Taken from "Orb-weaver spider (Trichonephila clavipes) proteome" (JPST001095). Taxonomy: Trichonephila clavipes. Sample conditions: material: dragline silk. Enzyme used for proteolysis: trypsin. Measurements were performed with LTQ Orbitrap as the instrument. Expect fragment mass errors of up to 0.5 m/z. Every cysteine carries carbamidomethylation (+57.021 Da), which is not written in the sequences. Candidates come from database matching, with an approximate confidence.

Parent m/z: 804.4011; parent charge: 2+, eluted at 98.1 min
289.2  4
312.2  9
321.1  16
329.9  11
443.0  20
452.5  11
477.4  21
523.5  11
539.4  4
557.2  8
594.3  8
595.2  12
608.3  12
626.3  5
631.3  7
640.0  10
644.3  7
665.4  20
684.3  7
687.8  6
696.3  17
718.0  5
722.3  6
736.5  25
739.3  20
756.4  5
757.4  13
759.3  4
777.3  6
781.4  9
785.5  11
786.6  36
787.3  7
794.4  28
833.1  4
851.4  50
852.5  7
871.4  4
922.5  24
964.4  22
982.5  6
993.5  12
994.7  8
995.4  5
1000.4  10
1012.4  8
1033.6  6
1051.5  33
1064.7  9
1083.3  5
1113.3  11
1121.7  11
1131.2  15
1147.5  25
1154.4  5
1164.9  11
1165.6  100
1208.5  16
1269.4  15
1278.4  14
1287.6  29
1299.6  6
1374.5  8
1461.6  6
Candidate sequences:
1) DTLINSINEMK[Formyl]SSK (strong, 90%)
Mods: formylation on K11
Molecular formula: C66H114N18O26S
Precursor mass error: +0.3 ppm
Share of listed intensity explained: 49%
Bond coverage: 11 of 13
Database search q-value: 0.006
Observed mass: 1606.788 Da
Fragment ions:
289.2  4 "?"
312.2  9 "b3-H2O"
321.1  16 "y3"
329.9  11 "?"
443.0  20 "?"
452.5  11 "?"
477.4  21 "y4"
523.5  11 "?"
539.4  4 "?"
557.2  8 "b5"
594.3  8 "?"
595.2  12 "?"
608.3  12 "y5"
626.3  5 "b6-H2O"
631.3  7 "?"
640.0  10 "y11++"
644.3  7 "b6"
665.4  20 "?"
684.3  7 "?"
687.8  6 "?"
696.3  17 "y12++"
718.0  5 "?"
722.3  6 "?"
736.5  25 "?"
739.3  20 "b7-H2O"
756.4  5 "?"
757.4  13 "b7"
759.3  4 "?"
777.3  6 "?"
781.4  9 "?"
785.5  11 "?"
786.6  36 "?"
787.3  7 "?"
794.4  28 "?"
833.1  4 "?"
851.4  50 "y7"
852.5  7 "y7 13C"
871.4  4 "b8"
922.5  24 "?"
964.4  22 "y8"
982.5  6 "b9-H2O"
993.5  12 "?"
994.7  8 "?"
995.4  5 "?"
1000.4  10 "b9"
1012.4  8 "?"
1033.6  6 "y9-H2O"
1051.5  33 "y9"
1064.7  9 "?"
1083.3  5 "?"
1113.3  11 "?"
1121.7  11 "?"
1131.2  15 "?"
1147.5  25 "y10-H2O"
1154.4  5 "?"
1164.9  11 "?"
1165.6  100 "y10"
1208.5  16 "?"
1269.4  15 "?"
1278.4  14 "?"
1287.6  29 "b11"
1299.6  6 "?"
1374.5  8 "?"
1461.6  6 "b13"